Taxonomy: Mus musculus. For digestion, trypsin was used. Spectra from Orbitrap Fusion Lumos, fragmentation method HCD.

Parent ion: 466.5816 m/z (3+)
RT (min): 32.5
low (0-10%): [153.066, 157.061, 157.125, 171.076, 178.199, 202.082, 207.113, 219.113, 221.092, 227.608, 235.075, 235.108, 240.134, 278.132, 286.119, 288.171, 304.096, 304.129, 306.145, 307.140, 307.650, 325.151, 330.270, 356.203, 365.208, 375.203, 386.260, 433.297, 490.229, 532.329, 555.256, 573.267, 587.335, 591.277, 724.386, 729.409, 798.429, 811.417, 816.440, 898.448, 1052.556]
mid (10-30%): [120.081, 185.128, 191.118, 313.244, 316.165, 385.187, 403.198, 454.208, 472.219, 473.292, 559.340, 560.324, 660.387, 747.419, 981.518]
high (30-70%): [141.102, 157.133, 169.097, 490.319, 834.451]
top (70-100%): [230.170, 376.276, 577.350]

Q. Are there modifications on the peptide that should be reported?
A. Yes, this peptide has oxidation on M8 and a TMT 6/10/11-plex tag on K11.

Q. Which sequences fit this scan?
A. IAPAFSSM(+15.99)SNK(+229.16) (confidence 99%)

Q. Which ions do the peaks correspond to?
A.
ion	m/z
y1	376.276
y2	490.319
y3	577.350
y4	724.386
y5	811.417
y6	898.448
b2	185.128
y2-NH3	473.292
y3-H2O	559.340
y3-NH3	560.324
y4-CH4SO	660.387
y5-CH4SO	747.419
y6-CH4SO	834.451
y7-CH4SO	981.518
y8-CH4SO	1052.556
a2	157.133
internal APA	240.134
internal AFS	306.145
internal PAF	316.165
internal PAFS	403.198
internal PAFSS	490.229
Imm-F	120.081
whole tag	230.170

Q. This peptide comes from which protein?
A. Thioredoxin-like protein 1 (Txnl1, Q8CDN6), residues 40 to 50.

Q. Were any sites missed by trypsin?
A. No missed sites.

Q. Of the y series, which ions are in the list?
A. y1, y2, y3, y4, y5 and y6.

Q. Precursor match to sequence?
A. theoretical_mz=466.5814; error=+0.4 ppm.